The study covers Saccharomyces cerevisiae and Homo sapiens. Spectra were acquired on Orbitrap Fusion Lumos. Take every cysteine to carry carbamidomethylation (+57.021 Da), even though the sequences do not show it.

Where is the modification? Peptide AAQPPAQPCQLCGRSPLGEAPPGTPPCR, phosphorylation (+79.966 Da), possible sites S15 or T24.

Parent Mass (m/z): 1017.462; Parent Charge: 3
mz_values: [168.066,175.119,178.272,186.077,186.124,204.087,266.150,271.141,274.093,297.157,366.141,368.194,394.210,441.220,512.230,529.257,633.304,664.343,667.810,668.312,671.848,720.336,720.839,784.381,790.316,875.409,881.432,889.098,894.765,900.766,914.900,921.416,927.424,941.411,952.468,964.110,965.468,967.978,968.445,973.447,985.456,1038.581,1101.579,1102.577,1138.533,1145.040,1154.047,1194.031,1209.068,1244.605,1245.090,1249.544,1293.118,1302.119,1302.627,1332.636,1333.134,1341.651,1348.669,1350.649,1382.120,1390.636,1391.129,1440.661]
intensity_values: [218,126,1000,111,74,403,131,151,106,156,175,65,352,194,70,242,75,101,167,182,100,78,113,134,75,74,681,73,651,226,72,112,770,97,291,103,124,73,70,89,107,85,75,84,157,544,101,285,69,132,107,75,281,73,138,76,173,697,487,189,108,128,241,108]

Looking at y8^2 at 441.220, y8 at 881.432 and y13 at 1348.669, the match is with S15, not with T24. Site: S15. Peptide: AAQPPAQPCQLCGRS(ph)PLGEAPPGTPPCR.

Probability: 99%
Fragment matches: 927.424 (y25^3), 1341.651 (y25-H3PO4^2), 881.432 (y8), 1145.040 (y21-H3PO4^2), 1348.669 (y13), 394.210 (internal-AQPP), 952.468 (y9), 1194.031 (y21^2), 1293.118 (y24-H3PO4^2), 529.257 (y4), 1391.129 (y25^2 M+1), 441.220 (y8^2), 1138.533 (y11), 297.157 (internal-AQP), 271.141 (b3), 784.381 (y7), 266.150 (internal-PPA), 1390.636 (y25^2), 175.119 (y1), 921.416 (b9), 1382.120 (y25-NH3^2), 985.456 (b18^2), 664.343 (b7), 1249.544 (y22-NH3^2), 512.230 (y4-NH3), 1209.068 (y22-H3PO4^2), 368.194 (b4)